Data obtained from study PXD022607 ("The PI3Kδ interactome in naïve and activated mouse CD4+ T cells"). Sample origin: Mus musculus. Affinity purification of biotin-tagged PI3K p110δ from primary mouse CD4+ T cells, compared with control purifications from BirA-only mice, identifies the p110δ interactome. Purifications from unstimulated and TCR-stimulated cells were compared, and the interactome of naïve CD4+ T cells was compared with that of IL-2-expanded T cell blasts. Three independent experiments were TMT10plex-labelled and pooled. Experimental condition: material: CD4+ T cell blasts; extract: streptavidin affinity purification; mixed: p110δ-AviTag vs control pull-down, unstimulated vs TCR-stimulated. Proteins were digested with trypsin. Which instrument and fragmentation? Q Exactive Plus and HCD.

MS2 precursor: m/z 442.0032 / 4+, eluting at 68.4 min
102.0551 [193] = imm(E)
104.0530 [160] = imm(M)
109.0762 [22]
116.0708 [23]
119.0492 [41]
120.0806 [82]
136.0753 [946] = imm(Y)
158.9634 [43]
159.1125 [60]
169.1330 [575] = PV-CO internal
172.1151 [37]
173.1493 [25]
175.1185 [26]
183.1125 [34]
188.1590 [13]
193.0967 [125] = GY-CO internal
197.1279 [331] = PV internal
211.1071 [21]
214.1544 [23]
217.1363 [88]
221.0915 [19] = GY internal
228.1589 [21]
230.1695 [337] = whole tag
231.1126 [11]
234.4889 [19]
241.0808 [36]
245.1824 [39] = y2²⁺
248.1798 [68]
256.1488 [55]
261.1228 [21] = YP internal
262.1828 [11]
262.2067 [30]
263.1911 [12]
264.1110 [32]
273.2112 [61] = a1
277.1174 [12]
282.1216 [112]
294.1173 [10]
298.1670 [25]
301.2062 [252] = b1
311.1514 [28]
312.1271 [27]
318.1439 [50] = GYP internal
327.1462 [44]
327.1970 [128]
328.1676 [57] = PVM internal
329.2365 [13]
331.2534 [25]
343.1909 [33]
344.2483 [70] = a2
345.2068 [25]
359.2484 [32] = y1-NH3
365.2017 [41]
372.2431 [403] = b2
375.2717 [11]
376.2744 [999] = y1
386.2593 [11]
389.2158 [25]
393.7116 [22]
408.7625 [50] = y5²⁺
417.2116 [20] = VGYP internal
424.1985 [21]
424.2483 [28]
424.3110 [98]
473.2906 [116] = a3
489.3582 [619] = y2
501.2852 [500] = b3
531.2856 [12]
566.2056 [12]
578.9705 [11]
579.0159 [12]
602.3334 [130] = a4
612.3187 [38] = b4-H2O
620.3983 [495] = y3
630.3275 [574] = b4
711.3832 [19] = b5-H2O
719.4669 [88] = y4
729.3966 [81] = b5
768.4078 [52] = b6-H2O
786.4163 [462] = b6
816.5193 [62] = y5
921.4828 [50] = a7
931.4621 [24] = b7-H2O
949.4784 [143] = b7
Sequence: [TMT6plex]-AAEEVGYPVMIK[TMT6plex] (confidence 0.99)
Modified residues: a TMT 6/10/11-plex tag on the N-terminus and a TMT 6/10/11-plex tag on K12; Molecular formula: C75[13C]8H135N15[15N]2O22S; Monoisotopic mass: 1763.9897 Da; Precursor mass error: -3.4 ppm; Bond coverage: 11 of 11; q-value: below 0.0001; From protein: Acetyl-CoA carboxylase 1 (Acaca, Q5SWU9); Protein's organism: Mus musculus; Observed mass: 1763.984 Da